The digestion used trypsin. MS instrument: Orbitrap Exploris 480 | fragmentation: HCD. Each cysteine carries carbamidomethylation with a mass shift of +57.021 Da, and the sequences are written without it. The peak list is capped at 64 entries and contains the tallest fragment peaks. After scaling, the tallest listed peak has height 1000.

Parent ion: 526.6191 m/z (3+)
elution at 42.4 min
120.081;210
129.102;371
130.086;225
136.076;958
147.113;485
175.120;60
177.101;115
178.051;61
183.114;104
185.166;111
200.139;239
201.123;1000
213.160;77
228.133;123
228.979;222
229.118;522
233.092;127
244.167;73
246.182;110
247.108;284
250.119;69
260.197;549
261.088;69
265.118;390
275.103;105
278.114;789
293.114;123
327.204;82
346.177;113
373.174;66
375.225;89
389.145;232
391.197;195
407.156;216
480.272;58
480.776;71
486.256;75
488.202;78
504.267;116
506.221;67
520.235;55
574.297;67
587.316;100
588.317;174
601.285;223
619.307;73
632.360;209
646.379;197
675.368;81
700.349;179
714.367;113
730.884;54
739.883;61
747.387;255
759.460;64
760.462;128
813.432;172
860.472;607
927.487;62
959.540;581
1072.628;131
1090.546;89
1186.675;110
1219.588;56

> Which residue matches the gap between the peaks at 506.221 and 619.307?
Observed difference: 113.086. Matching residue: leucine or isoleucine (L/I). Residue mass: 113.084.

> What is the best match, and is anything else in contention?
VEYNIVLDKEDIK
How sure: 99%

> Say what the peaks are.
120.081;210 [unknown]
129.102;371 [y1-H2O+]
130.086;225 [y1-NH3+]
136.076;958 [Imm-Y]
147.113;485 [y1+]
175.120;60 [unknown]
177.101;115 [unknown]
178.051;61 [unknown]
183.114;104 [unknown]
185.166;111 [int. IV-CO]
200.139;239 [int. NI-CO]
201.123;1000 [a2+]
213.160;77 [int. IV]
228.133;123 [int. NI]
228.979;222 [unknown]
229.118;522 [b2+]
233.092;127 [unknown]
244.167;73 [unknown]
246.182;110 [unknown]
247.108;284 [unknown]
250.119;69 [int. YN-CO]
260.197;549 [y2+]
261.088;69 [unknown]
265.118;390 [int. EY-CO]
275.103;105 [int. EY-H2O]
278.114;789 [int. YN]
293.114;123 [int. EY]
327.204;82 [int. NIV]
346.177;113 [unknown]
373.174;66 [int. DKE]
375.225;89 [y3+]
389.145;232 [int. EYN-H2O]
391.197;195 [int. YNI]
407.156;216 [int. EYN]
480.272;58 [y8++]
480.776;71 [unknown]
486.256;75 [y4-H2O+]
488.202;78 [unknown]
504.267;116 [y4+]
506.221;67 [b4+]
520.235;55 [unknown]
574.297;67 [unknown]
587.316;100 [unknown]
588.317;174 [unknown]
601.285;223 [unknown]
619.307;73 [b5+]
632.360;209 [y5+]
646.379;197 [unknown]
675.368;81 [y11++]
700.349;179 [unknown]
714.367;113 [unknown]
730.884;54 [y12-H2O++]
739.883;61 [y12++]
747.387;255 [y6+]
759.460;64 [unknown]
760.462;128 [unknown]
813.432;172 [unknown]
860.472;607 [y7+]
927.487;62 [unknown]
959.540;581 [y8+]
1072.628;131 [y9+]
1090.546;89 [unknown]
1186.675;110 [y10+]
1219.588;56 [unknown]

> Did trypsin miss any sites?
Number missed: 1, directly after K9.